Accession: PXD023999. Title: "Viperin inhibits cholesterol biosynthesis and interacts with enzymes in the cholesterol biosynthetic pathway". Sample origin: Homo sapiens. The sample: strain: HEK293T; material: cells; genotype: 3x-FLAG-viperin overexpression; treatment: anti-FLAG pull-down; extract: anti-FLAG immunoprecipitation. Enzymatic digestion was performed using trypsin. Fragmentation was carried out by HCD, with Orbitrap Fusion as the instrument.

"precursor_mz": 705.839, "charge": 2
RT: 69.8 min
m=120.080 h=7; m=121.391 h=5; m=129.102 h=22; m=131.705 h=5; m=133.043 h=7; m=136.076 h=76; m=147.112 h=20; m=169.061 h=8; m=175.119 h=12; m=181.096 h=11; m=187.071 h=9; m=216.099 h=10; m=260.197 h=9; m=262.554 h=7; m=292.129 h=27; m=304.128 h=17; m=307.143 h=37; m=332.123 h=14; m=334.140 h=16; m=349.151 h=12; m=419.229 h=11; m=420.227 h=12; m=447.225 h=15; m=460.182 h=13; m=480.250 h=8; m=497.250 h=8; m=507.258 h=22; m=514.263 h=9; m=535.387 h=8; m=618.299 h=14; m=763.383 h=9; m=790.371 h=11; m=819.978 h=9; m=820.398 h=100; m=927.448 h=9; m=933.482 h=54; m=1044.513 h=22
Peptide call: EGYQLGQQSLC(+57.02)K
Chance of being right: 0.99
Modifications: carbamidomethylation on C11
Molecular formula: C59H95N17O21S
Monoisotopic mass: 1409.6609 Da
Matched intensity: 71%
Residues the ladder does not order: E1-G2, Y3-Q4
Fragment assignments: {"y_1-H2O": 129.102, "imm C(cam)": 133.043, "imm Y": 136.076, "y_1": 147.112, "b_2-H2O": 169.061, "b_2": 187.071, "internal-QS": 216.099, "internal-YQ": 292.129, "y_2": 307.143, "b_3-H2O": 332.123, "internal-GYQ": 349.151, "y_3": 420.227, "b_4-H2O": 460.182, "y_4": 507.258, "y_6": 763.383, "y_7": 820.398, "y_8": 933.482, "y_9-NH3": 1044.513}